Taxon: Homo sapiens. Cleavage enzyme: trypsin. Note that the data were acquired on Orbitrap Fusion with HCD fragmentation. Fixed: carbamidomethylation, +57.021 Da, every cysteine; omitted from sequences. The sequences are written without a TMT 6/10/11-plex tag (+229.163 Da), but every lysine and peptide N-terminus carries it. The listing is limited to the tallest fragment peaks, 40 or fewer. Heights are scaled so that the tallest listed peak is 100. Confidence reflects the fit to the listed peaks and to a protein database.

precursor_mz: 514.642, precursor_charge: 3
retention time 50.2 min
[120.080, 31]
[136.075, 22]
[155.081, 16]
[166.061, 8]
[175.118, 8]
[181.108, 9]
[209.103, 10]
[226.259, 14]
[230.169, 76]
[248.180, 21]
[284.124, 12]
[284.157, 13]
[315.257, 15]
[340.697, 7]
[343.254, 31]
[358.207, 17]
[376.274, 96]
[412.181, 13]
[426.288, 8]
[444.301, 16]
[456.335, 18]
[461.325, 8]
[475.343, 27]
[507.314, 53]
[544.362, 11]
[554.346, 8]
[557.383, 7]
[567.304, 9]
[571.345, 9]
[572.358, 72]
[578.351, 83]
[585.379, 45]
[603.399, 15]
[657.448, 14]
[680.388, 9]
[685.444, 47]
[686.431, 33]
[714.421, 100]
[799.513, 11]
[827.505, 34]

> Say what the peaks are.
181.108: int(HA-CO), 209.103: int(HA), 230.169: cleaved tag, 315.257: a1, 343.254: b1, 358.207: y4^2, 376.274: y1, 456.335: b2, 507.314: y2, 557.383: a3, 578.351: y3, 585.379: b3, 714.421: b4, 799.513: a5, 827.505: b5

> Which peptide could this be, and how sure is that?
#1 LLEEIHAMK (prob. 99%)

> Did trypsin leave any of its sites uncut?
Missed sites: 0.

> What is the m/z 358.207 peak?
m/z 358.207 is labelled y4^2, which refers to the last 4 residues (HAMK), charge 2+.

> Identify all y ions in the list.
y1, y2, y3 and y4.

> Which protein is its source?
Serum response factor-binding protein 1 (SRFBP1, Q8NEF9), residues 58 to 66.